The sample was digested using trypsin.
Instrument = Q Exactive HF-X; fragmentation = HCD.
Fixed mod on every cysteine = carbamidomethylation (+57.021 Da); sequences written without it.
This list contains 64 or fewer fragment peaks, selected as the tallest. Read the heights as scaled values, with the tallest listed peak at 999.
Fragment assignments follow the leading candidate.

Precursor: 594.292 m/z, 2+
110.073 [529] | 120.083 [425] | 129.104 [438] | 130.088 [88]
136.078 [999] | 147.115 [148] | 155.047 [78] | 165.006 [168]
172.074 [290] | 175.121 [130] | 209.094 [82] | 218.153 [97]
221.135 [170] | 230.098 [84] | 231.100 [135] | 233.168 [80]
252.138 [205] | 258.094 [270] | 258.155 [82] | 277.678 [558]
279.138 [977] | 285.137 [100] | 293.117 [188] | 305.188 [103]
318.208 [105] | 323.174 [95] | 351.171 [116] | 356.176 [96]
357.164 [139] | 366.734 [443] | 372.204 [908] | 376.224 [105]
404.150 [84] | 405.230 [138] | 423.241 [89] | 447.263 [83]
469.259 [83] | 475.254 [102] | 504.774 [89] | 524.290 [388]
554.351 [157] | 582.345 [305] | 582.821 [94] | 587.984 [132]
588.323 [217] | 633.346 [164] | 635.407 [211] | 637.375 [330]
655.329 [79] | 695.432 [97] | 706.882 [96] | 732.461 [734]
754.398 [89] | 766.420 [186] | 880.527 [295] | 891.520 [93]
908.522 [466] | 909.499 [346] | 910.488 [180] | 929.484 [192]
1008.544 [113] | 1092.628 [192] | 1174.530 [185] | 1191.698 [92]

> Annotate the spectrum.
imm F 120.083, imm Y 136.078, y1 175.121, a2 231.100, b3-H2O 404.150, y3-H2O 405.230, y3 423.241, y4 524.290, y5 637.375, y6 766.420, y7 929.484

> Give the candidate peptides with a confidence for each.
EEYEITTFR (very strong)
Likely also present: GNYPCVSSSVPPHLLR, charge 3, m/z 594.98; its peaks: b2 172.074, y5 635.407, y6 732.461, y10 1092.628, y11 1191.698